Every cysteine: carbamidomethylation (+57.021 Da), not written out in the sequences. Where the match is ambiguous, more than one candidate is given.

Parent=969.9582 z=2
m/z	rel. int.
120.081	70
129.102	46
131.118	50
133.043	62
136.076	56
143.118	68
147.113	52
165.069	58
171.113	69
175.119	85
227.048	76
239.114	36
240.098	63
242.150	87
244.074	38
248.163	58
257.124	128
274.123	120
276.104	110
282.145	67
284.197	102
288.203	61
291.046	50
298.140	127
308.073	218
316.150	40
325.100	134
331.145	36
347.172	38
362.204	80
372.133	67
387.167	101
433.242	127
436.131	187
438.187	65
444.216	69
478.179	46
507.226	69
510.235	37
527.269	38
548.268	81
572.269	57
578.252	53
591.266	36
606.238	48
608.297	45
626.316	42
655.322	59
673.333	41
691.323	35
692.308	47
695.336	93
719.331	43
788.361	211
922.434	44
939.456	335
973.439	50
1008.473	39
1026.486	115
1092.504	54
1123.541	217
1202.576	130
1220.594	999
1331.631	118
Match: GIICM[+15.9949]QPPSPFFDANTK (0.99)
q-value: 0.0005
Protein match: Carboxylic ester hydrolase (SFRICE025689.2, A0A2H1WXB4)
Location: 78-94
Measured neutral mass: 1937.902 Da
Order not shown by the fragments: G1-I2, C4-M5, P10-F11
Marked peaks: Imm-F = 120.081 | y_1-H2O = 129.102 | Imm-C(cam) = 133.043 | a_2 = 143.118 | y_1 = 147.113 | b_2 = 171.113 | y_2 = 248.163 | internal IC = 274.123 | internal M[+15.9949]Q = 276.104 | internal PPS = 282.145 | b_3 = 284.197 | internal CM[+15.9949] = 308.073 | y_3 = 362.204 | y_4 = 433.242 | internal CM[+15.9949]Q = 436.131 | internal PFFD = 507.226 | b_5-CH4SO = 527.269 | y_5 = 548.268 | b_5 = 591.266 | b_6-CH4SO = 655.322 | internal PPSPFF = 673.333 | internal PFFDAN = 692.308 | y_6 = 695.336 | y_8-NH3 = 922.434 | y_8 = 939.456 | y_9-H2O = 1008.473 | y_9 = 1026.486 | y_10 = 1123.541 | y_11-H2O = 1202.576 | y_11 = 1220.594 | y_12-NH3 = 1331.631

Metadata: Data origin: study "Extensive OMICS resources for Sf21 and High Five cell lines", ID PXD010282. Organisms in this study: Spodoptera frugiperda and Trichoplusia ni. Conditions of this sample: strain: Sf21; material: cells; extract: tryptic peptides, high pH reversed-phase prefractionated; method: MaxQuant Andromeda peak list, HCD FTMS. Enzyme used for proteolysis: trypsin. Fragment m/z values are singly charged equivalents where a charge could be assigned, and as recorded otherwise.